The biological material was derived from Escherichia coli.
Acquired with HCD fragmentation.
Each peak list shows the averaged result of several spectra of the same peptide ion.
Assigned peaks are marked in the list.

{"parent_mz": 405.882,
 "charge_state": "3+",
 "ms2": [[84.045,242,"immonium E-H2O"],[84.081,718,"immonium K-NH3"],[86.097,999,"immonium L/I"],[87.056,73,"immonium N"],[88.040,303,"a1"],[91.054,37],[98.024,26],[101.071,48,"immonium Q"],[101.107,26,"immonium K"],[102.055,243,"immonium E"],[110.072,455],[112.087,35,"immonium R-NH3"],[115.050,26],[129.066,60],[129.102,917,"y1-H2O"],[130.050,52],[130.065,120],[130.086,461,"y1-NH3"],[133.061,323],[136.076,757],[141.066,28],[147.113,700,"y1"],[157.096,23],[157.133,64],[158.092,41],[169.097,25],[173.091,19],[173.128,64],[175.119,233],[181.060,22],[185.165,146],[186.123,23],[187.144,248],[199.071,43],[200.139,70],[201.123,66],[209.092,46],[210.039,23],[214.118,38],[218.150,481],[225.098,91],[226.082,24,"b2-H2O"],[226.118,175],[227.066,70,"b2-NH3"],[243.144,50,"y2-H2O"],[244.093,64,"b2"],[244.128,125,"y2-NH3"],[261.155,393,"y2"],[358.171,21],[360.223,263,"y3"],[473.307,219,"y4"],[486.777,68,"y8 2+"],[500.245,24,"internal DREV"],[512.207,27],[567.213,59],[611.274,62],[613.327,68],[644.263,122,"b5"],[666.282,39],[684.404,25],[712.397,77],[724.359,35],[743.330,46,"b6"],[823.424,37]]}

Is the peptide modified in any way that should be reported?
No reportable modification.

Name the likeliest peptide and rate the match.
DQDREVLVNK - 0.99

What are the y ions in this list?
y1, y2, y3, y4 and y8.

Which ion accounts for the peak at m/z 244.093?
The peak at m/z 244.093 belongs to b2, i.e. the first 2 residues (DQ), charge 1+.

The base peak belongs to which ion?
The ion immonium L/I gives the peak at m/z 86.097; it corresponds to the immonium ion of leucine or isoleucine.

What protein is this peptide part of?
Phosphotransferase RcsD (rcsD, P39838), residues 437 to 446.